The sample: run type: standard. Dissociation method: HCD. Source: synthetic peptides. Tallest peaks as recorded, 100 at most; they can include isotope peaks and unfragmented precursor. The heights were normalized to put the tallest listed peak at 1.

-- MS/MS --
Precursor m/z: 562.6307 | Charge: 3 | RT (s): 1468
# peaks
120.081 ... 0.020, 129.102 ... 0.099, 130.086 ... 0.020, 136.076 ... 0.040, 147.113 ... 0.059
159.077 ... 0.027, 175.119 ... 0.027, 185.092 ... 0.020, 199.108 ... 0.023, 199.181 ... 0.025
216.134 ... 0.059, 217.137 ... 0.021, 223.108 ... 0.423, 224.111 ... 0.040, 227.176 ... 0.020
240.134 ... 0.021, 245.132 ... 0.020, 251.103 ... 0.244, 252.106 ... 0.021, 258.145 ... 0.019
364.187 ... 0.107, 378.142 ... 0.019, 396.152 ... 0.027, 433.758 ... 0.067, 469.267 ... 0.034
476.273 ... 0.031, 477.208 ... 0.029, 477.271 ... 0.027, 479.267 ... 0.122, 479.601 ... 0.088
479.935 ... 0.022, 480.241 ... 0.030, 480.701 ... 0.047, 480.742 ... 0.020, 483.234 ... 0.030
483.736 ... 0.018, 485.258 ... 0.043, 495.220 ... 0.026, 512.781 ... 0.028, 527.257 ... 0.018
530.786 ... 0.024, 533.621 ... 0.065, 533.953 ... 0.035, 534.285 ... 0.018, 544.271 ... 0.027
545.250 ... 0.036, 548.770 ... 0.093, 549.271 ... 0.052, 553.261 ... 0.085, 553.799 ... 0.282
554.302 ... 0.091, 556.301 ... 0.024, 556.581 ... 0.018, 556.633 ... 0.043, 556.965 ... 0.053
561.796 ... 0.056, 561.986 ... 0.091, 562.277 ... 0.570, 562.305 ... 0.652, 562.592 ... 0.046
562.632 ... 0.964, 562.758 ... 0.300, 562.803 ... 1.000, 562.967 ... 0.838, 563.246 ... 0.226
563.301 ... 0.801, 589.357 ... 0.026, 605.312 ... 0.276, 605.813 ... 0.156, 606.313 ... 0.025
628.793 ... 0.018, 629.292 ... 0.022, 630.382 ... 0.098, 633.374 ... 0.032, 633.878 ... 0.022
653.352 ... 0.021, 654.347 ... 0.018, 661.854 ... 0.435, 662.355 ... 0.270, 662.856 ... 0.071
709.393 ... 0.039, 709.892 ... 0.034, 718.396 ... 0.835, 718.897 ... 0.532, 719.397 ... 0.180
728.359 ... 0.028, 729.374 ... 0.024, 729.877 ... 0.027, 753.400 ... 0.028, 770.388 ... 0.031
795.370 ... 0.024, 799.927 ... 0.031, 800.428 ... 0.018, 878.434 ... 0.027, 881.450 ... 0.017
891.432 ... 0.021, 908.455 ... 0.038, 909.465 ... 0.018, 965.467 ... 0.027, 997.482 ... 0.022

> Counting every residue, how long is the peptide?
A total of 14 residues.

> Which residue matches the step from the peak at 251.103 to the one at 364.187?
They sit 113.084 apart, and that matches leucine or isoleucine (L/I) (residue mass 113.084).

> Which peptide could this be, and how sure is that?
* SYLIIHMRTHTGEK	99%

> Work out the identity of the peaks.
129.102 is y1-H2O | 130.086 is y1-NH3 | 136.076 is Imm-Y | 147.113 is y1 | 159.077 is internal-TG | 199.181 is internal-LI-CO | 223.108 is a2 | 224.111 is a2 13C | 227.176 is internal-LI | 251.103 is b2 | 252.106 is b2 13C | 258.145 is y2-H2O | 364.187 is b3 | 479.267 is y12+++ | 479.601 is y12+++ 13C | 479.935 is y12+++ 13C2 | 480.241 is y8++ | 480.742 is y8++ 13C | 533.621 is y13+++ | 533.953 is y13+++ 13C | 534.285 is y13+++ 13C2 | 548.770 is y9++ | 549.271 is y9++ 13C | 556.633 is parent-H2O+++ | 556.965 is parent-H2O+++ 13C | 562.632 is parent+++ | 562.967 is parent+++ 13C | 563.301 is parent+++ 13C2 | 605.312 is y10++ | 605.813 is y10++ 13C | 606.313 is y10++ 13C2 | 661.854 is y11++ | 662.355 is y11++ 13C | 662.856 is y11++ 13C2 | 718.396 is y12++ | 718.897 is y12++ 13C | 719.397 is y12++ 13C2 | 770.388 is b13++ | 799.927 is y13++ | 800.428 is y13++ 13C